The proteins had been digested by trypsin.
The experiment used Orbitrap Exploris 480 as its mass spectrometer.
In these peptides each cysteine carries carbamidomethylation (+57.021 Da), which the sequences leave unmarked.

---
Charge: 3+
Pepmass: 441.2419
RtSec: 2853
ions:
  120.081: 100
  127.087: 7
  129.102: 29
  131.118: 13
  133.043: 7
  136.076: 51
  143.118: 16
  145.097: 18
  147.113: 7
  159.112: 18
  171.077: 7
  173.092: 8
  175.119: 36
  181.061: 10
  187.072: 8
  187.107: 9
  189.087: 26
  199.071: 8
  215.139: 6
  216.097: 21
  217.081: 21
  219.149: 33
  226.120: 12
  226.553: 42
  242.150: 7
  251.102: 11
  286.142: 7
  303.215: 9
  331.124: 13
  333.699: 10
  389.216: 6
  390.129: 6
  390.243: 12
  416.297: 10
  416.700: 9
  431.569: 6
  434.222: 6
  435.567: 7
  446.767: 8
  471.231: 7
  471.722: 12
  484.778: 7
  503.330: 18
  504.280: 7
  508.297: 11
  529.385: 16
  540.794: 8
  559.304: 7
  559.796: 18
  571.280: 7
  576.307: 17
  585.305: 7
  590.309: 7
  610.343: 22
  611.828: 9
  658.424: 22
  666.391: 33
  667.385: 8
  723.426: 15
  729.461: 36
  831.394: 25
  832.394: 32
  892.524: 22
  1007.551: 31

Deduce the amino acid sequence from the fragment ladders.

From precursor m/z 441.2419 and charge 3+, the neutral mass comes to 1320.704 Da.

y series | from C-terminus | start H2O + H+ (19.018):
y1 175.119: +156.101 = R
y2 303.215: +128.096 = K
y3 416.297: +113.082 = L/I
y4 529.385: +113.088 = L/I
y5 658.424: +129.039 = E
y6 729.461: +71.037 = A
y7 892.524: +163.063 = Y
y8 1007.551: +115.027 = D
From the end of the y ladder to the whole peptide (MH+): 314.16 = a gap that could be K + W

Result: {314.16}DYAELLKR, incomplete where a mass is shown. L stands for leucine or isoleucine, which have the same mass.

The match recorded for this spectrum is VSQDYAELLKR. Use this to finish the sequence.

Gap 314.16 -> VSQ (314.159)
Its calculated mass is 1320.704 Da, and the precursor gives 1320.704.

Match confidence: 0.99
Ions assigned:
| m/z | ion |
|---|---|
| 136.076 | imm(Y) |
| 159.112 | a2 |
| 175.119 | y1 |
| 187.107 | b2 |
| 303.215 | y2 |
| 331.124 | int SQD |
| 416.297 | y3 |
| 435.567 | precursor-NH3+++ |
| 446.767 | y7++ |
| 504.280 | y8++ |
| 529.385 | y4 |
| 559.304 | y9-H2O++ |
| 559.796 | y9-NH3++ |
| 611.828 | y10++ |
| 658.424 | y5 |
| 729.461 | y6 |
| 892.524 | y7 |
| 1007.551 | y8 |